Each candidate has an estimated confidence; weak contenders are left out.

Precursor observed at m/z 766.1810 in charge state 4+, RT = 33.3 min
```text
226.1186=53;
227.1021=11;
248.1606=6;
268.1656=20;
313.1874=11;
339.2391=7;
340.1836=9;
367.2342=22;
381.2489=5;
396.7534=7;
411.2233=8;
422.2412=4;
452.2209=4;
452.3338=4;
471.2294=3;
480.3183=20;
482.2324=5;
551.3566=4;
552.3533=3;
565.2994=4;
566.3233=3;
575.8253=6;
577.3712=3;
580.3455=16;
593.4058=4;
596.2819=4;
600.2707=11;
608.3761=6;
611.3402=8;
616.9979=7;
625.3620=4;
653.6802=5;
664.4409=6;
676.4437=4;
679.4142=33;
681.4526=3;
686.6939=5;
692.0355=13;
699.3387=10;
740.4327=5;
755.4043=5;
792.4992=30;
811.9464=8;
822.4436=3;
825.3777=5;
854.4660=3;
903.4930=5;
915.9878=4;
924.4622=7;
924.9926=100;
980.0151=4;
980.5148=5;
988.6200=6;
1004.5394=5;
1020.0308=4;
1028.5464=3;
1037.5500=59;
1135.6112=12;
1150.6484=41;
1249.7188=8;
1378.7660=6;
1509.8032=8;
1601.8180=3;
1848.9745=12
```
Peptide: LAQPAVVLPVPQPEIMEVPKAKDTVYTK [0.99]
Elemental formula: C141H233N33O40S
Mass error: +0.5 ppm
Cleavages seen: 15 of 27
From protein: Beta-casein (CSN2, P05814)
Precursor neutral mass: 3060.695 Da
Ion assignments: {"y2": 248.16, "y3": 411.22, "y5": 611.34, "y7": 854.47, "y10": 1150.65, "y10++": 575.83, "y11": 1249.72, "y11++": 625.36, "y12": 1378.77, "y13": 1509.80, "y13++": 755.40, "y14++": 811.95, "y16": 1848.97, "y16++": 924.99, "y16+++": 617.00, "y18++": 1037.55, "y18+++": 692.04, "y20++": 1135.61, "b3": 313.19, "b6": 580.35, "b7": 679.41, "b8": 792.50, "b10": 988.62, "y16-H2O++": 915.99, "y17-H2O++": 980.02, "y17-NH3++": 980.51, "y18-H2O++": 1028.55, "a6": 552.35, "internal QP": 226.12, "internal PE": 227.10, "internal PAV": 268.17, "internal PAVV": 367.23, "internal PVPQ": 422.24, "internal PEIM": 471.23, "internal PAVVL": 480.32, "internal PQPEI": 565.30, "internal PAVVLP": 577.37, "internal PEIME": 600.27, "internal PEIMEV": 699.34}

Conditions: Sample origin: Homo sapiens. Recorded for this sample: material: breast milk. The peptide ions were fragmented by HCD.